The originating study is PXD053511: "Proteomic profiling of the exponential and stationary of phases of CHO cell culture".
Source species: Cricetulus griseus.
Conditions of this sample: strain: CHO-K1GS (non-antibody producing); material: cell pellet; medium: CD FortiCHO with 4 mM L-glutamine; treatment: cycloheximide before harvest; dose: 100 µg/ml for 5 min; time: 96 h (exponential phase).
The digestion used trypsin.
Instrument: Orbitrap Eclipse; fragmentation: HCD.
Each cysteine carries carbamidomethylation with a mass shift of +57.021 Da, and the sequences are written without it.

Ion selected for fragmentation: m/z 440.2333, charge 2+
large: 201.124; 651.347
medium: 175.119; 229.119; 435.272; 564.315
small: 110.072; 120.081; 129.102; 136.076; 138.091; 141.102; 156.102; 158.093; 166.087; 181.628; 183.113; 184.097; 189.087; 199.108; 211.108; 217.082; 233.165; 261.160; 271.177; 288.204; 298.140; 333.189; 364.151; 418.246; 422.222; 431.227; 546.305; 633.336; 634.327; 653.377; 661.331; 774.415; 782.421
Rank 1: DLSEFLR, firm
Elemental formula: C39H62N10O13 | Monoisotopic mass: 878.4498 Da | Matched intensity: 90% | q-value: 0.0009 | Neutral mass: 878.452 Da | Stretches of unproven order: D1-L2
Fragment assignments:
120.08: F immonium
158.09: y1-NH3
175.12: y1
189.09: SE-CO internal
201.12: a2
211.11: b2-H2O
217.08: SE internal
229.12: b2
233.17: FL-CO internal
261.16: FL internal
271.18: y2-NH3
288.20: y2
298.14: b3-H2O
364.15: SEF internal
418.25: y3-NH3
431.23: prec-H2O++
435.27: y3
546.31: y4-H2O
564.32: y4
633.34: y5-H2O
634.33: y5-NH3
651.35: y5